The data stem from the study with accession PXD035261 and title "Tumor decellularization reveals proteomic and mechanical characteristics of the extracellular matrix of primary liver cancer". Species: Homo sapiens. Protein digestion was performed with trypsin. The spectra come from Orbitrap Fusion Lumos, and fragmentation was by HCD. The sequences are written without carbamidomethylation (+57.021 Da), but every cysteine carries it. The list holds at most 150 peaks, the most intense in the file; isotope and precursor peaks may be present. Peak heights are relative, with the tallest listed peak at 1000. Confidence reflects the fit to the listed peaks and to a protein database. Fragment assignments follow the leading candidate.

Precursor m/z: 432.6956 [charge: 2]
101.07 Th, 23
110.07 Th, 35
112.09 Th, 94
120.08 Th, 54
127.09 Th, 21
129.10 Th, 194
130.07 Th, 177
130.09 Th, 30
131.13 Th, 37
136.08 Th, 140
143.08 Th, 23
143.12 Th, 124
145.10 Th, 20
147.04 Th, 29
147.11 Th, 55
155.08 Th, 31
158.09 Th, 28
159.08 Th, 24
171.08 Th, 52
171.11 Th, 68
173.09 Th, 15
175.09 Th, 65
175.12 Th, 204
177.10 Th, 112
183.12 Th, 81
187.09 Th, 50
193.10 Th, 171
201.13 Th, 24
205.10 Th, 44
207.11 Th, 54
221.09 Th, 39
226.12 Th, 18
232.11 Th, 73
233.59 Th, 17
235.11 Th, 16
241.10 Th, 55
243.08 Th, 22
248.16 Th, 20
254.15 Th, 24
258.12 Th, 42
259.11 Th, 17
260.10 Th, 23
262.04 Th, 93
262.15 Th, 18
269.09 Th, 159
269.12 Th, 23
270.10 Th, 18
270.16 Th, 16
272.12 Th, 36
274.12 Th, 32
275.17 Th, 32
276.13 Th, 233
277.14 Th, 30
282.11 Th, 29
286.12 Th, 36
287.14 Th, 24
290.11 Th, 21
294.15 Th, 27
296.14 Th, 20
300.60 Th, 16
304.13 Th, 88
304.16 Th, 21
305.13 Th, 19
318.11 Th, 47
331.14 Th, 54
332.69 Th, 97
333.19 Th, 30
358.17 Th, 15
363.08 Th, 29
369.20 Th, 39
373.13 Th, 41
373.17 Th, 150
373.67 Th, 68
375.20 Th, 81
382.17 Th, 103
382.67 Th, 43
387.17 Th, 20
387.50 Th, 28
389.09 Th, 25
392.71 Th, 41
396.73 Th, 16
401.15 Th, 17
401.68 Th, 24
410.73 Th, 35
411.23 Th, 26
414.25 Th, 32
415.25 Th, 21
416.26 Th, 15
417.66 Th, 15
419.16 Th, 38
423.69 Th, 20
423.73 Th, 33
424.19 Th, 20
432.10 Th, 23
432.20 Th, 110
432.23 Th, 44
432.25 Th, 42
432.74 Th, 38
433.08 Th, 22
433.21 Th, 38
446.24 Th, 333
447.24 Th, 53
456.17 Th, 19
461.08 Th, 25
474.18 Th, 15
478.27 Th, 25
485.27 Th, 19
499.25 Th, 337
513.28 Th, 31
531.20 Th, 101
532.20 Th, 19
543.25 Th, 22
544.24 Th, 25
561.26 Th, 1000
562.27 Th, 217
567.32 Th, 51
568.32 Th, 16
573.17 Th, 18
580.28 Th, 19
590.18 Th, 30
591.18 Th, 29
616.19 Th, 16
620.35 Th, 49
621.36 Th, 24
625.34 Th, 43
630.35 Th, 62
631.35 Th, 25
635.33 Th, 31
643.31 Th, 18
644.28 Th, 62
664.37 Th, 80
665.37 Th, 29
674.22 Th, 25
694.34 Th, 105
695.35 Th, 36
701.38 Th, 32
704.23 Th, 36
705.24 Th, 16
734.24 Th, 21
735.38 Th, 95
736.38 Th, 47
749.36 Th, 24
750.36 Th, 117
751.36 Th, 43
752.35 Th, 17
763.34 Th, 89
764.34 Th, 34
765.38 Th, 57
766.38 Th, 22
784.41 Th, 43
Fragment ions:
175.12  y1 +R
304.16  y2 +E
375.20  y3 +A
446.24  y4 +A
561.26  y5 +D
763.34  y6 +W(ox)
382.17  y6++
304.13  b2 +TW(ox)
419.16  b3 +D
158.09  y1-NH3
287.14  y2-NH3
358.17  y3-NH3
543.25  y5-H2O
544.24  y5-NH3
373.17  y6-H2O++
286.12  b2-H2O
401.15  b3-H2O
276.13  a2
423.69  precursor-H2O++
272.12  internal-AAE
112.09  Imm-R-NH3
277.14  a2 M+1
305.13  b2 M+1
373.67  y6-H2O++ M+1
382.67  y6++ M+1
424.19  precursor-H2O++ M+1
447.24  y4 M+1
562.27  y5 M+1
764.34  y6 M+1
Match: TW(ox)DAAER
How sure: probable
Calculated monoisotopic mass: 863.3773 Da; Precursor mass error: -0.8 ppm; Explained intensity: 36%; Source protein: Versican core protein (VCAN, P13611); Location: 3189-3195; Order taken from the database: none